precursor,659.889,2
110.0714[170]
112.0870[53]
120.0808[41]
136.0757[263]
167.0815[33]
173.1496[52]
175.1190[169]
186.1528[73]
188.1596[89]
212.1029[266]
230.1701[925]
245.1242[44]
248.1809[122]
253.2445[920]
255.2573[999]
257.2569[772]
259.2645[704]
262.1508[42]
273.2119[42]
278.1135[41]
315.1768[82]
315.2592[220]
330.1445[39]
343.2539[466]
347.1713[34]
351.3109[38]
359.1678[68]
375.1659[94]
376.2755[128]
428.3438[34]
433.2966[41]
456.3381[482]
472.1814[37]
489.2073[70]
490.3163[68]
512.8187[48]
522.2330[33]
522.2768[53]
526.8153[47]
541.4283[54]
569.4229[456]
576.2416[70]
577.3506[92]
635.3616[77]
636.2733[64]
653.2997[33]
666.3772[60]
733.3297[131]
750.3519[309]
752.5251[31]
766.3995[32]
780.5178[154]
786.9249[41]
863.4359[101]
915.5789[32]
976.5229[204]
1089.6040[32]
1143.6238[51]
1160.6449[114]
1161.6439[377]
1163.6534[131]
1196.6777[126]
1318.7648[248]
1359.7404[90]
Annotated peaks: y1 +R 175.1190, y2 +S 262.1508, y5 +NYN 653.2997, y6 +P 750.3519, y7 +L 863.4359, y8 +L 976.5229, b1 +(tmt)-L 343.2539, b2 +L 456.3381, b3 +L 569.4229, b5 +PN 780.5178, y2-NH3 245.1242, y3-NH3 359.1678, y4-NH3 522.2330, y5-NH3 636.2733, y6-NH3 733.3297, a1 315.2592, a2 428.3438, a3 541.4283, a5 752.5251, prec 1318.7648, int(PNY) 375.1659, int(PNYN) 489.2073, int(PNYNS) 576.2416, imm(R-NH3) 112.0870, imm(Y) 136.0757, intact tag 230.1701
First choice: (tmt)-LLLPNYNSR, probability 99%
Formula: C57[13C]4H100N15[15N]O16 | Monoisotopic mass: 1317.7608 Da | Cleavages seen: 7 of 8 | Observed mass: 1317.763 Da

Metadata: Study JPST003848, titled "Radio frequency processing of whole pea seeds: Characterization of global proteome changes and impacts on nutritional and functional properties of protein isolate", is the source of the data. In terms of species, the sample is from Lathyrus oleraceus subsp. oleraceus. Experimental condition: material: seed protein isolate. The sample was digested using trypsin. Spectra from Q Exactive.